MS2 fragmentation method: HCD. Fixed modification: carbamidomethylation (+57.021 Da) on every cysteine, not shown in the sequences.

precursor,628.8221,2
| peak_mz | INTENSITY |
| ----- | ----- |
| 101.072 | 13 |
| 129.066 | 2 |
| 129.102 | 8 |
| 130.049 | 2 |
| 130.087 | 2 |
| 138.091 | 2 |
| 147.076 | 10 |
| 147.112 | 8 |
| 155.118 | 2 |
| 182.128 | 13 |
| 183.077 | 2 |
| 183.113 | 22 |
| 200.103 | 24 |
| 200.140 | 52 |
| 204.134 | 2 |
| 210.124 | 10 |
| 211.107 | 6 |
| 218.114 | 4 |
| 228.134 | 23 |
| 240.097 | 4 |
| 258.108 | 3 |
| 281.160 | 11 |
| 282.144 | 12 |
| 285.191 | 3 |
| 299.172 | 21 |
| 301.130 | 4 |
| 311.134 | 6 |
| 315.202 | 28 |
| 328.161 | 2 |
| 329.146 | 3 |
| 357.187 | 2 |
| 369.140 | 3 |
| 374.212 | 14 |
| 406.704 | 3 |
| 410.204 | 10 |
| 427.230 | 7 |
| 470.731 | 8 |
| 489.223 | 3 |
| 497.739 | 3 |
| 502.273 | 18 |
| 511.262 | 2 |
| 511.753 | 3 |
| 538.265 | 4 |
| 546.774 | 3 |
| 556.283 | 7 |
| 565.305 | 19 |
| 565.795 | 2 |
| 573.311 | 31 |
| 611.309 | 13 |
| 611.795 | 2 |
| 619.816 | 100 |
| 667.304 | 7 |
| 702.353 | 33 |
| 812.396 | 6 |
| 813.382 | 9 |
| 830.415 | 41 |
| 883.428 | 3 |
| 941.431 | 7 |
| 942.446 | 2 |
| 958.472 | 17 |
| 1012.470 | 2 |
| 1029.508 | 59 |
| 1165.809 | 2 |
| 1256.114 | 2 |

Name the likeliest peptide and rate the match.
#1 QVAQQEAQRAQ (high)

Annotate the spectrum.
a1 101.07 | y1-H2O 129.07 | y1-NH3 130.05 | y1 147.08 | y2-H2O 200.10 | a2 200.14 | b2-H2O 210.12 | b2-NH3 211.11 | y2 218.11 | b2 228.13 | internal QE-H2O 240.10 | internal QE 258.11 | b3-H2O 281.16 | b3-NH3 282.14 | b3 299.17 | internal QEA-H2O 311.13 | internal AQQ 328.16 | internal QEA 329.15 | y3-NH3 357.19 | y3 374.21 | y7-H2O^2+ 406.70 | b4-NH3 410.20 | b4 427.23 | y8-H2O^2+ 470.73 | y4 502.27 | b9-H2O^2+ 511.26 | b9-NH3^2+ 511.75 | b5-NH3 538.27 | y5-NH3 556.28 | y5 573.31 | precursor-H2O^2+ 619.82 | b6-NH3 667.30 | y6 702.35 | y7-H2O 812.40 | y7-NH3 813.38 | y7 830.42 | b8 883.43 | y8 958.47 | y9 1029.51